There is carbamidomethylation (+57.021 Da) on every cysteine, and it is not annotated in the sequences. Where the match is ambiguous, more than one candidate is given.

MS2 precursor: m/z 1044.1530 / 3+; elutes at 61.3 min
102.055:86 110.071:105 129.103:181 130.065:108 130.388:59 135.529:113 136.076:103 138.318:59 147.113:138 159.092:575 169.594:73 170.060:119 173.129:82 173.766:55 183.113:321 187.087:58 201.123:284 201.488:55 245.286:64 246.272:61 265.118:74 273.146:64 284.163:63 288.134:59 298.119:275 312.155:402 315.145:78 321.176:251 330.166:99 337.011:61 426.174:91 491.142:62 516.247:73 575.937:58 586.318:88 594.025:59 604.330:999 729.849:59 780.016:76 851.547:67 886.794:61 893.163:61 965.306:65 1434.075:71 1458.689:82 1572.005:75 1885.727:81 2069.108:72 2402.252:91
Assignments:
147.113  y1 +K
321.176  y3 +SS
604.330  y6 +PSV
1458.689  y14
729.849  y14(2+)
201.123  b2 +VT
330.166  b3 +E
516.247  b4 +W
129.103  y1-H2O
586.318  y6-H2O
183.113  b2-H2O
312.155  b3-H2O
173.129  a2
265.118  internal TY
315.145  internal WQ
102.055  Imm-E
110.071  Imm-H
136.076  Imm-Y
159.092  Imm-W
Likeliest peptide: VTEWQQTYTYDSGIHSGVNTCVPSVSSK [strong, 90%]
Elemental formula: C135H204N36O48S | Precursor error: +0.7 ppm | Matched intensity: 64% | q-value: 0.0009 | Taxon: Mus musculus | Observed mass: 3129.437 Da

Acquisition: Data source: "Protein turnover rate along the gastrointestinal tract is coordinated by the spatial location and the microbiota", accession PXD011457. organism=Mus musculus. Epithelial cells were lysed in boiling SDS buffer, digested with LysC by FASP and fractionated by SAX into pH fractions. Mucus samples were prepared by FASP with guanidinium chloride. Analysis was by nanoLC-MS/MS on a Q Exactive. The sample: fraction: SAX fraction pH 3. Fragmentation mode: HCD.